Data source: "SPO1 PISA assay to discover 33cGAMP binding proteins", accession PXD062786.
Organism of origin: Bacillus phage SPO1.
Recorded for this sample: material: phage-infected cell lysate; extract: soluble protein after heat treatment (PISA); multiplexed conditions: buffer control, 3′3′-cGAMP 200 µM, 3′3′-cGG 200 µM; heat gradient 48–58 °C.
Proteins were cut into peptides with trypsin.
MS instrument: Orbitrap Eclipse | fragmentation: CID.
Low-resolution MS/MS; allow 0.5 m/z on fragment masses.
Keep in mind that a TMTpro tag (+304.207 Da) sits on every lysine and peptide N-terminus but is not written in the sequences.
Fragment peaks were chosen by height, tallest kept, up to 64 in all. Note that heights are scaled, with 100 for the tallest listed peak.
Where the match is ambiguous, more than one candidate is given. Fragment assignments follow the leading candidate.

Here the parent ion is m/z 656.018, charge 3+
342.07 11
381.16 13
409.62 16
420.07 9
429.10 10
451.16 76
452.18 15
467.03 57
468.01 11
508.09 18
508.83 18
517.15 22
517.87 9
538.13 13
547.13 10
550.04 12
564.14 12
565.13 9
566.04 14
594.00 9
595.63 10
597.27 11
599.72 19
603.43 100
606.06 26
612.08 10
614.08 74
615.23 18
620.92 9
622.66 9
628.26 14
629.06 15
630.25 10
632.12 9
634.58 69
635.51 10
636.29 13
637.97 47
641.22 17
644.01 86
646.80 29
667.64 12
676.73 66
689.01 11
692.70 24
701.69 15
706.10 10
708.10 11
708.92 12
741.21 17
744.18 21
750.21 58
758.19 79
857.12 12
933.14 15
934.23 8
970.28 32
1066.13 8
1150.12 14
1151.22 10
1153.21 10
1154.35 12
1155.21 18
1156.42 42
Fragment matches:
| m/z | ion |
|---|---|
| 603.43 | b9^2 |
| 758.19 | b11^2 |
| 451.16 | y1 |
| 614.08 | y2 |
| 676.73 | b10^2 |
| 467.03 | b6^2 |
| 615.23 | y2 isotope |
| 452.18 | y1 isotope |
Proposed peptide: ALSLNETDGFM[Dioxidation]K
Assignment confidence: 90%
Lower-ranked matches: none close
Mods: dioxidation on M11 | Calculated mass: 1965.0374 Da | Explained intensity: 33% | Backbone bonds with an ion: 4 of 11 | Measured neutral mass: 1965.032 Da